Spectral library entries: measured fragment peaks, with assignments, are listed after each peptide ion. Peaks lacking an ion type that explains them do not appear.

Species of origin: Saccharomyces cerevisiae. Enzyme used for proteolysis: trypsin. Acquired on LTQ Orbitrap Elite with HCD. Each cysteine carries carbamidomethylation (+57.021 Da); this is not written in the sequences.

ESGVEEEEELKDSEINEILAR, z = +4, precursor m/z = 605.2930
* 175.12; 0.17 <y(1)>
* 199.07; 0.08 <b(2)-H2O>
* 217.08; 0.06 <b(2)>
* 246.16; 0.21 <y(2)>
* 274.10; 0.06 <b(3)>
* 345.18; 0.06 <a(4)>
* 355.16; 0.19 <b(4)-H2O>
* 359.24; 1.00 <y(3)>
* 370.13; 0.06 <internal EEE-H2O>
* 373.17; 0.06 <b(4)>
* 388.14; 0.09 <internal EEE>
* 460.20; 0.07 <internal KDSE>
* 472.32; 0.57 <y(4)>
* 484.21; 0.09 <b(5)-H2O>
* 601.37; 0.44 <y(5)>
* 613.25; 0.06 <b(6)-H2O>
* 698.38; 0.10 <y(6)-NH3>
* 715.41; 0.57 <y(6)>
* 786.83; 0.07 <b(14)-H2O(2+)>
* 795.84; 0.08 <b(14)(2+)>
ID confidence: confident, 99%

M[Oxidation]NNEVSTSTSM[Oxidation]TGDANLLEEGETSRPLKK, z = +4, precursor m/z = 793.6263
* 217.06; 0.06 <internal SM[Oxidation]-H2O>
* 235.07; 0.06 <internal SM[Oxidation]>
* 262.09; 0.10 <b(2)>
* 359.10; 0.05 <b(3)-NH3>
* 376.13; 0.06 <b(3)>
* 485.35; 0.05 <y(4)>
* 505.17; 0.23 <b(4)>
* 576.24; 0.06 <a(5)>
* 587.22; 0.07 <b(5)-NH3>
* 604.24; 0.29 <b(5)>
* 637.34; 0.06 <y(11)(2+)>
* 673.26; 0.11 <b(6)-H2O>
* 691.27; 0.08 <b(6)>
* 693.88; 0.12 <y(12)(2+)>
* 702.36; 0.05 <y(19)(3+)>
* 731.37; 0.04 <y(20)(3+)>
* 750.43; 0.07 <y(13)(2+)>
* 774.31; 0.07 <b(7)-H2O>
* 775.30; 0.06 <b(7)-NH3>
* 807.45; 0.14 <y(14)(2+)>
* 829.53; 0.05 <y(7)>
* 842.97; 0.25 <y(15)(2+)>
* 861.34; 0.06 <b(8)-H2O>
* 900.48; 0.22 <y(16)(2+)>
* 920.48; 0.06 <y(17)-NH3(2+)>
* 928.99; 0.92 <y(17)(2+)>
* 970.51; 0.12 <y(18)-H2O(2+)>
* 979.51; 1.00 <y(18)(2+)>
* 1015.59; 0.09 <y(9)>
* 1021.03; 0.10 <y(19)-CH4SO(2+)>
* 1044.03; 0.12 <y(19)-H2O(2+)>
* 1053.03; 0.42 <y(19)(2+)>
* 1064.55; 0.10 <y(20)-CH4SO(2+)>
* 1087.54; 0.12 <y(20)-H2O(2+)>
* 1096.55; 0.35 <y(20)(2+)>
* 1144.63; 0.08 <y(10)>
* 1147.07; 0.08 <y(21)(2+)>
* 1190.59; 0.04 <y(22)(2+)>
* 1273.68; 0.08 <y(11)>
* 1386.76; 0.06 <y(12)>
ID confidence: confident, 99%

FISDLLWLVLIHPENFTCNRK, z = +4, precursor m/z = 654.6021
* 110.07; 0.09 <imm H>
* 120.08; 0.53 <imm F>
* 159.09; 0.12 <imm W>
* 203.07; 0.08 <internal SD>
* 233.16; 0.97 <a(2)>
* 261.16; 0.23 <b(2)>
* 272.17; 0.11 <internal LW-CO>
* 300.17; 0.13 <internal LW>
* 316.15; 0.56 <internal ISD>
* 326.24; 0.06 <internal LVL>
* 364.23; 0.08 <internal LIH>
* 429.23; 0.23 <internal ISDL>
* 463.22; 0.08 <b(4)>
* 512.32; 0.09 <internal LWLV>
* 576.30; 0.07 <b(5)>
* 583.27; 0.19 <y(9)(2+)>
* 642.80; 0.10 <y(10)-H2O(2+)>
* 651.80; 0.21 <y(10)(2+)>
* 708.34; 0.14 <y(11)(2+)>
* 764.89; 0.28 <y(12)(2+)>
* 765.39; 0.32 <y(12)(2+) M+1>
* 814.42; 0.54 <y(13)(2+)>
* 870.96; 0.60 <y(14)(2+)>
* 871.47; 0.78 <y(14)(2+) M+1>
* 964.00; 0.63 <y(15)(2+)>
* 964.50; 1.00 <y(15)(2+) M+1>
* 1020.54; 0.16 <y(16)(2+)>
* 1021.05; 0.28 <y(16)(2+) M+1>
* 1165.54; 0.62 <y(9)>
* 1302.59; 0.21 <y(10)>
ID confidence: confident, 99%